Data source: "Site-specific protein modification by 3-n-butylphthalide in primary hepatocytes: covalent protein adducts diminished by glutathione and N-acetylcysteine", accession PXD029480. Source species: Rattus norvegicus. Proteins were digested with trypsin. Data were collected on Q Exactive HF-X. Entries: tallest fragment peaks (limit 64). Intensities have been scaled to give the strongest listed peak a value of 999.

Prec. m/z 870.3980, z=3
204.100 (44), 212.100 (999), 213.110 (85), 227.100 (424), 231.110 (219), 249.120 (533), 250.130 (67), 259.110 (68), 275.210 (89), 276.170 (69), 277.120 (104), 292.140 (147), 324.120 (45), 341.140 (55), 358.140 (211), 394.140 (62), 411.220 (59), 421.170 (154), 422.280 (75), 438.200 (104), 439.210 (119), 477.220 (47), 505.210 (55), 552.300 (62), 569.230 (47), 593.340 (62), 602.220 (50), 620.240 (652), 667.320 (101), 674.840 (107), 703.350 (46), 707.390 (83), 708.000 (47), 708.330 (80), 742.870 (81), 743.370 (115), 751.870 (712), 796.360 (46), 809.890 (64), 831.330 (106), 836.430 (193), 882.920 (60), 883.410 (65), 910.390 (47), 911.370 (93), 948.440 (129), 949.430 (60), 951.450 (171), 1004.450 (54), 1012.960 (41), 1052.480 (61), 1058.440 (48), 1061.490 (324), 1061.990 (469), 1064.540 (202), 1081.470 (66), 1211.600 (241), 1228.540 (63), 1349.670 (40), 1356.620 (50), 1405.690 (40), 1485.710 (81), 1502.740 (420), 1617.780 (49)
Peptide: EFPNPEMFDPGHFLDENGNFKK
Confidence: 0.99
Modifications: none
Chemical formula: C119H165N29O36S
Calculated mass: 2608.1693 Da
Precursor mass error: +1.1 ppm
Matched intensity: 63%
Cleavages seen: 17 of 21
Identified fragments:
204.100 44 ?
212.100 999 ?
213.110 85 ?
227.100 424 ?
231.110 219 ?
249.120 533 a2
250.130 67 ?
259.110 68 b2-H2O
275.210 89 y2
276.170 69 int FK
277.120 104 b2
292.140 147 int PGH
324.120 45 ?
341.140 55 ?
358.140 211 ?
394.140 62 ?
411.220 59 ?
421.170 154 ?
422.280 75 y3
438.200 104 int PNPE
439.210 119 int PGHF
477.220 47 ?
505.210 55 int PEMF
552.300 62 ?
569.230 47 ?
593.340 62 y5
602.220 50 ?
620.240 652 int PEMFD
667.320 101 int PGHFLD
674.840 107 y11^2+
703.350 46 y12^2+
707.390 83 y6
708.000 47 ?
708.330 80 ?
742.870 81 y13-H2O^2+
743.370 115 y13-NH3^2+
751.870 712 y13^2+
796.360 46 ?
809.890 64 ?
831.330 106 ?
836.430 193 y7
882.920 60 y15^2+
883.410 65 ?
910.390 47 ?
911.370 93 ?
948.440 129 y16^2+
949.430 60 ?
951.450 171 y8
1004.450 54 y17-NH3^2+
1012.960 41 y17^2+
1052.480 61 y18-H2O^2+
1058.440 48 ?
1061.490 324 y18^2+
1061.990 469 y18^2+ 13C
1064.540 202 y9
1081.470 66 ?
1211.600 241 y10
1228.540 63 ?
1349.670 40 ?
1356.620 50 ?
1405.690 40 y12
1485.710 81 y13-NH3
1502.740 420 y13
1617.780 49 y14